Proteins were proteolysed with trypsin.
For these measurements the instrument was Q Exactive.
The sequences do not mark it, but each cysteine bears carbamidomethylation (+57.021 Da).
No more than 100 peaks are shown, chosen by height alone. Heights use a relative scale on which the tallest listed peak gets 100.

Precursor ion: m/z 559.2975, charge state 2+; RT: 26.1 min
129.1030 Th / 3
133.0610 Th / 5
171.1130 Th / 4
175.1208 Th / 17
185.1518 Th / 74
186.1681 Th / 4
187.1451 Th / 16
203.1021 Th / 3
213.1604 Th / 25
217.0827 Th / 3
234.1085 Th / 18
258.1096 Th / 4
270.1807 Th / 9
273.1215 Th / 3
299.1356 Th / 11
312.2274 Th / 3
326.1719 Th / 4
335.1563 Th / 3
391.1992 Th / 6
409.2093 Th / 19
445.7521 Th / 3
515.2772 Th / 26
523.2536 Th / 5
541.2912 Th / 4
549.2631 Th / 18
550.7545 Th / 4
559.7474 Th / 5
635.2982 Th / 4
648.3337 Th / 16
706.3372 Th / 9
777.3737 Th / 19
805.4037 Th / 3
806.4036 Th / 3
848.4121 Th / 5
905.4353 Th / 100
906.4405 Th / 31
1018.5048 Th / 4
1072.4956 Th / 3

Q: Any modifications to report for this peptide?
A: No, nothing to report.

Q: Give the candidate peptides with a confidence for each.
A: VIGAEVSTADR (99%)

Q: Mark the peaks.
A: y9 (905.4353), y9+i (906.4405), b2 (213.1604), y7 (777.3737), y5 (549.2631), y1 (175.1208), y6 (648.3337), b3 (270.1807), y8 (848.4121), GAE internal (258.1096), IG internal (171.1130), y2-NH3 (273.1215)

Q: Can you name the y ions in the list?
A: y1, y5, y6, y7, y8 and y9.

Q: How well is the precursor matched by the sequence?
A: A theoretical m/z of 559.2960 puts the error at +2.6 ppm.

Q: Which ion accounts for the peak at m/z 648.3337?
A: m/z 648.3337: y6, the last 6 residues (VSTADR), charge 1+.